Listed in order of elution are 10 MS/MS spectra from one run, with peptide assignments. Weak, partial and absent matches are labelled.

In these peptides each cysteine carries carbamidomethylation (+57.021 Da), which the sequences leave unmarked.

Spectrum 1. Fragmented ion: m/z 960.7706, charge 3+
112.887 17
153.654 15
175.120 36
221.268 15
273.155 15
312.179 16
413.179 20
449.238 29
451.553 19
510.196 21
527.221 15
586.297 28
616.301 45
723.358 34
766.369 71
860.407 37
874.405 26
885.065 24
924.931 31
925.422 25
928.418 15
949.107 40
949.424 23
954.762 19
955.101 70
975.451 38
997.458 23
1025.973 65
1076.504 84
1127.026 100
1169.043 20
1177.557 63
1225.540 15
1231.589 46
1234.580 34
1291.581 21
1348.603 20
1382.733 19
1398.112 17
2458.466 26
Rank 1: PSNNNTTTTTTTDATQPHHHHHHHR, near certain, 99%
Fragment matches:
mz,ion
1127.03,y(19)++
1076.50,y(18)++
766.37,y(12)++
955.10,p-NH3+++
1025.97,y(17)++
1177.56,y(20)++
1231.59,y(9)
616.30,y(9)++
975.45,y(16)++
860.41,y(6)
175.12,y(1)
723.36,y(5)
1234.58,y(21)++
924.93,y(15)++
449.24,y(3)
586.30,y(4)
874.41,y(14)++
1291.58,y(22)++
510.20,b(5)-NH3
413.18,b(4)
1348.60,y(23)++
1169.04,y(20)-NH3++
954.76,p-H2O+++
312.18,y(2)
527.22,b(5)
928.42,y(24)+++

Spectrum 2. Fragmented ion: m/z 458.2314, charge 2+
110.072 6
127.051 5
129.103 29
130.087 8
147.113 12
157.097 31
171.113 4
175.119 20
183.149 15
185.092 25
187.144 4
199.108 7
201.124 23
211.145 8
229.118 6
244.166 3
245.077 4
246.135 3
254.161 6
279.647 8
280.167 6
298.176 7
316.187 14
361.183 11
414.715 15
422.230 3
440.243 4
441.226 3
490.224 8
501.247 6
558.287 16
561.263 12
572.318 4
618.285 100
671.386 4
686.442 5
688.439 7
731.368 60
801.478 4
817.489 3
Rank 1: SPLGAEGER, near certain, 99%
Fragment matches:
mz,ion
618.29,y(6)
731.37,y(7)
157.10,a(2)
185.09,b(2)
175.12,y(1)
183.15,internal PL-CO
414.72,y(8)++
561.26,y(5)
361.18,y(3)
211.15,internal PL
490.22,y(4)
298.18,b(3)
280.17,b(3)-H2O
171.11,internal LG

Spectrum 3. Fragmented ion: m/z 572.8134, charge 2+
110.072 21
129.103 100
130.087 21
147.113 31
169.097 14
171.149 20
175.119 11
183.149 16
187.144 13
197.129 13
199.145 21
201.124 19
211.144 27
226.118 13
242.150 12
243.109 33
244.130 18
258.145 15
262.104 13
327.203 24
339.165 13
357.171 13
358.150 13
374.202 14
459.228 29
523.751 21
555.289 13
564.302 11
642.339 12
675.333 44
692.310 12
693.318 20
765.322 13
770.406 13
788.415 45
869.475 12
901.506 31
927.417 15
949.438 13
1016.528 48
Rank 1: KDILGDQVEK, near certain, 99%
Fragment matches:
mz,ion
129.10,y(1)-H2O
1016.53,y(9)
788.42,y(7)
675.33,y(6)
901.51,y(8)
147.11,y(1)
130.09,y(1)-NH3
244.13,b(2)
258.15,y(2)-H2O
226.12,b(2)-H2O
770.41,b(7)
869.48,b(8)
564.30,p-NH3++

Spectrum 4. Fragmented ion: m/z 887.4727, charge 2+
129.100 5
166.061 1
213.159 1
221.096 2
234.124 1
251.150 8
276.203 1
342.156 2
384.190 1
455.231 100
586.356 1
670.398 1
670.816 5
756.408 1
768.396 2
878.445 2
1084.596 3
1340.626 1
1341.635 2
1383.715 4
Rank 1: VYKPSDPTTAQPQTLK, very likely, 90%
Fragment matches:
mz,ion
1383.72,y(13)
1084.60,y(10)
586.36,y(5)
756.41,y(14)++

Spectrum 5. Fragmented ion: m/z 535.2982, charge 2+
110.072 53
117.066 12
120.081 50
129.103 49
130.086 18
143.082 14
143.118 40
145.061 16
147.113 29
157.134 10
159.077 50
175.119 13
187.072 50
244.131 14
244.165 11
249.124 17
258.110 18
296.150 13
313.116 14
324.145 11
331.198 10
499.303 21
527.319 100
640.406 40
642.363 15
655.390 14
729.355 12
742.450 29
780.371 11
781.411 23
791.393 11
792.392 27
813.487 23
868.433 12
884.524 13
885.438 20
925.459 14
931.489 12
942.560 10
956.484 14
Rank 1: DASGVLPPVSK, very likely, 85%; or other, long shot, 15%
Fragment matches:
mz,ion
527.32,y(5)
159.08,a(2)
187.07,b(2)
129.10,y(1)-H2O
640.41,y(6)
147.11,y(1)
130.09,y(1)-NH3
244.13,internal SGV
313.12,b(4)-H2O

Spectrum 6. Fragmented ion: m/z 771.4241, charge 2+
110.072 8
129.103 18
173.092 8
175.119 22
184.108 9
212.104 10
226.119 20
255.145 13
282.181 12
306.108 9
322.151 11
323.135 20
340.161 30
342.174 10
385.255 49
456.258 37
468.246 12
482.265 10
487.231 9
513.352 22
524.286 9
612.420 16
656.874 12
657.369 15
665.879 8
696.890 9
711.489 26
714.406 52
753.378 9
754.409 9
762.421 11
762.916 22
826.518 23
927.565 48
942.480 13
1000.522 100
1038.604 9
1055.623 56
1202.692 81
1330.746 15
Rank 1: NPQFQTDVVKPLR, near certain, 99%
Fragment matches:
mz,ion
1202.69,y(10)
1055.62,y(9)
714.41,y(12)++
385.26,y(3)
927.57,y(8)
340.16,b(3)
711.49,y(6)
826.52,y(7)
762.92,p-NH3++
513.35,y(4)
175.12,y(1)
323.14,b(3)-NH3
226.12,internal PQ
612.42,y(5)
1330.75,y(11)
657.37,y(11)-NH3++
656.87,y(11)-H2O++
322.15,b(3)-H2O
762.42,p-H2O++
212.10,b(2)
487.23,b(4)
184.11,a(2)
1038.60,y(9)-NH3
665.88,y(11)++

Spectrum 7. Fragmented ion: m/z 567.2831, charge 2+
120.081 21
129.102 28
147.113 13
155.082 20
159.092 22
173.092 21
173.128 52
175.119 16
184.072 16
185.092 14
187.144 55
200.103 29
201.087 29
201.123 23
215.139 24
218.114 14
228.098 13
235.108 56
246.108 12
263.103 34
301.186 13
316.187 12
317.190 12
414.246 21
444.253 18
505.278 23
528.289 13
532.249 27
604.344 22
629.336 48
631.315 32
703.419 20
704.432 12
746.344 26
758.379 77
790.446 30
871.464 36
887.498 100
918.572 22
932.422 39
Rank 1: DFIETNPAAR, near certain, 99%
Fragment matches:
mz,ion
758.38,y(7)
235.11,a(2)
629.34,y(6)
871.46,y(8)
263.10,b(2)
120.08,imm(F)
414.25,y(4)
175.12,y(1)
528.29,y(5)
317.19,y(3)

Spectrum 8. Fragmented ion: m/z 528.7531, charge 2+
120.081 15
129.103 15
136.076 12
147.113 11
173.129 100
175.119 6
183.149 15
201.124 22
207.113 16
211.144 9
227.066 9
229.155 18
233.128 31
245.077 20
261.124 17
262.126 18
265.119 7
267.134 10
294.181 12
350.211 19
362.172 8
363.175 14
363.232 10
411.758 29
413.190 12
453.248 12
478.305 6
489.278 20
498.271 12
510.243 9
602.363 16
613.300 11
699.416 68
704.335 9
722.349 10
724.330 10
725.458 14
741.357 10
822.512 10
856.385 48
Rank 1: SLDQDGFFK, near certain, 99%
Fragment matches:
mz,ion
173.13,a(2)
856.39,y(7)
201.12,b(2)
120.08,imm(F)
129.10,y(1)-H2O
498.27,y(4)
294.18,y(2)
147.11,y(1)
613.30,y(5)
741.36,y(6)
724.33,y(6)-NH3

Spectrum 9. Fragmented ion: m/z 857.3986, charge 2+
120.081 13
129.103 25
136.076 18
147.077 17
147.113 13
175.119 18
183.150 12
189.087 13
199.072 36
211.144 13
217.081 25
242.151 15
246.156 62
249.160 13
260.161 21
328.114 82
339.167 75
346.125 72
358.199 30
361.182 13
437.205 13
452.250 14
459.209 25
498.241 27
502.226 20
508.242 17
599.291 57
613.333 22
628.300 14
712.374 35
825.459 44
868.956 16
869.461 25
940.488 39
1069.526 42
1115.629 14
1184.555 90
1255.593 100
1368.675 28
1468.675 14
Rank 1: DTELADEDLLTHDAR, near certain, 99%
Fragment matches:
mz,ion
1255.59,y(11)
1184.56,y(10)
328.11,b(3)-H2O
346.13,b(3)
246.16,y(2)
599.29,y(5)
825.46,y(7)
1069.53,y(9)
940.49,y(8)
199.07,b(2)-H2O
712.37,y(6)
1368.68,y(12)
498.24,y(4)
217.08,b(2)
459.21,b(4)
175.12,y(1)
628.30,y(11)++
361.18,y(3)
189.09,a(2)

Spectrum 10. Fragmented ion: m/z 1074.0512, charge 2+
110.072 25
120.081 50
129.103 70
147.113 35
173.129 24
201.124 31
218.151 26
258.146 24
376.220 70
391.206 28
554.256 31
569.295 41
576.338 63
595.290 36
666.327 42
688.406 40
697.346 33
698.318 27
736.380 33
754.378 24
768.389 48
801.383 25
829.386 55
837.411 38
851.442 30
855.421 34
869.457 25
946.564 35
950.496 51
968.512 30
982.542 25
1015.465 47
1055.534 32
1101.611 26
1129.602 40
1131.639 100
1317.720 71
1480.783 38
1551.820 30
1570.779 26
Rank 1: AEQFAADLDAADKLPFSPIK, toss-up, 55%; or other, toss-up, 45%
Fragment matches:
mz,ion
129.10,y(1)-H2O
829.39,b(8)-NH3
120.08,imm(F)
688.41,y(6)
147.11,y(1)

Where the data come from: This sample is of Saccharomyces cerevisiae origin. Sample details: material: affinity-purified protein complexes from cell lysate; medium: YPD rich medium; time: grown to OD600 1.0; extract: anti-FLAG or IgG bead affinity purification, on-bead trypsin digest. The digesting enzyme was trypsin. These are HCD spectra acquired on Q Exactive HF.